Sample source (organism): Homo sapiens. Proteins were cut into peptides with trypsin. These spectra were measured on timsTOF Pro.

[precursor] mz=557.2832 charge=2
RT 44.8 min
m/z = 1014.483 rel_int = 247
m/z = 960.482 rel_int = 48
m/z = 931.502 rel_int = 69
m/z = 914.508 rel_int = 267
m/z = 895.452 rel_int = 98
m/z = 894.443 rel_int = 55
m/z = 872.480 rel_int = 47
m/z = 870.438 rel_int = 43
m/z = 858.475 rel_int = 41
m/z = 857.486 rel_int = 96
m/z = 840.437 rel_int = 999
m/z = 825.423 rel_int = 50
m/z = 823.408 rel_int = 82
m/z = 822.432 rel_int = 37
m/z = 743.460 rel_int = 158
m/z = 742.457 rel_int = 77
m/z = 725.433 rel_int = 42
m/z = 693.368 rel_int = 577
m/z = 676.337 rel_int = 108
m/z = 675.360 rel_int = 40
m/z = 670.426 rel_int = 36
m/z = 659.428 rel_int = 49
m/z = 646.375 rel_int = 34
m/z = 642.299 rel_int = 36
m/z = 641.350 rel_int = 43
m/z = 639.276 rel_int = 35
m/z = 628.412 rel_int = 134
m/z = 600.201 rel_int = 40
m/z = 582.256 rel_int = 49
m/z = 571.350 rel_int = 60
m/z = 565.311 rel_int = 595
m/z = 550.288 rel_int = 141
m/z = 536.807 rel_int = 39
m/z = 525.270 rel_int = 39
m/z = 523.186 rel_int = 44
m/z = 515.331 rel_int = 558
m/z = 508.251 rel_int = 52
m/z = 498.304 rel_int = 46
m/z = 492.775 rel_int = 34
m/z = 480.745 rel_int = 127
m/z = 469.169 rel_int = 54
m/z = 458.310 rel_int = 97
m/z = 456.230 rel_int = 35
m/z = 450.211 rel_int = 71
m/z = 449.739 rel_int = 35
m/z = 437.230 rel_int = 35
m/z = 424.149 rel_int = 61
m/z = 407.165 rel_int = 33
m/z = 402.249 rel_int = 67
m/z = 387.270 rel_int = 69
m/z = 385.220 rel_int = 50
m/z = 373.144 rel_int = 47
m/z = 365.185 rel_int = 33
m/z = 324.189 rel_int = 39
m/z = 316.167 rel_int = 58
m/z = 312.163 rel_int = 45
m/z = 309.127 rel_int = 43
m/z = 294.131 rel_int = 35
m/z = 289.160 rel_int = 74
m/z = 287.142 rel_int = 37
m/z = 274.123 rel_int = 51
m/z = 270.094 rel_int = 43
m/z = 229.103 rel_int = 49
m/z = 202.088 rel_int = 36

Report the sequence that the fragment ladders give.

Precursor (2+) at m/z 557.2832: neutral mass 1112.552 Da.

Beginning at water plus a proton (19.018), read the y ions from the C-terminus:
y2 289.160: +270.142 = perhaps N + R (order unknown)
y3 402.249: +113.089 = L/I
y4 565.311: +163.062 = Y
y5 693.368: +128.057 = Q
y6 840.437: +147.069 = F
y7 1014.483: +174.046 = C(+71.04)
MH+ exceeds the last y ion by 99.08, corresponding to V

These steps get as far as VC[Propionamide]FQYL{270.142}, leaving the gaps open. Any L could be I.

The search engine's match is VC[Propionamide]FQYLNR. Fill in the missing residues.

270.142 = NR (calculated 270.144)
Total: 1112.544 Da calculated, 1112.552 Da from the precursor.

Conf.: 99%
Fragment assignments: 274.123 [b2]; 289.160 [y2]; 385.220 [y3-NH3]; 402.249 [y3]; 565.311 [y4]; 676.337 [y5-NH3]; 693.368 [y5]; 823.408 [y6-NH3]; 840.437 [y6]; 1014.483 [y7]